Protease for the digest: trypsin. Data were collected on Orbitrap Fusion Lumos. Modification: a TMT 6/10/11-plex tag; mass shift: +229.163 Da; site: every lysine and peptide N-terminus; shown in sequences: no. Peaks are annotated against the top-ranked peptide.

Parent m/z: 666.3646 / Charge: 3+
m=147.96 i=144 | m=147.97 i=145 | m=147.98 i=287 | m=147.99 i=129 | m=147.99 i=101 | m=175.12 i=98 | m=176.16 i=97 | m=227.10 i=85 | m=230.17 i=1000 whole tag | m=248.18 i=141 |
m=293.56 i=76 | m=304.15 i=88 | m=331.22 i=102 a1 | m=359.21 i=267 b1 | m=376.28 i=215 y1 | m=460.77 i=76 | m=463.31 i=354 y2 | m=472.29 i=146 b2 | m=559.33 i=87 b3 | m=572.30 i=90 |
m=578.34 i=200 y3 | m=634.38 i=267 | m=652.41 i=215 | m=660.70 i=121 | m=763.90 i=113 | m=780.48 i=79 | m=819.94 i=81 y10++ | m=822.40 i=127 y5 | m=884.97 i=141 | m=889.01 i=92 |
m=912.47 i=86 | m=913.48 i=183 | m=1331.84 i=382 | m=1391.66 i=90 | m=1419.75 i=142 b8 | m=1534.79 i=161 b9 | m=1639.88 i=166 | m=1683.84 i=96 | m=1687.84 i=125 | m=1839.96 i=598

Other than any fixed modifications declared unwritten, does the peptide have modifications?
No modifications to list.

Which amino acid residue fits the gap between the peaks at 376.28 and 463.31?
Gap: 87.03 | Match: serine (S) | Residue mass: 87.03

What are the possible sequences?
1. EISMQKEDDSK (0.99)

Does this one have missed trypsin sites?
Yes: after K6 (1 in all).

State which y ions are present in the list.
y1, y2, y3, y5 and y10.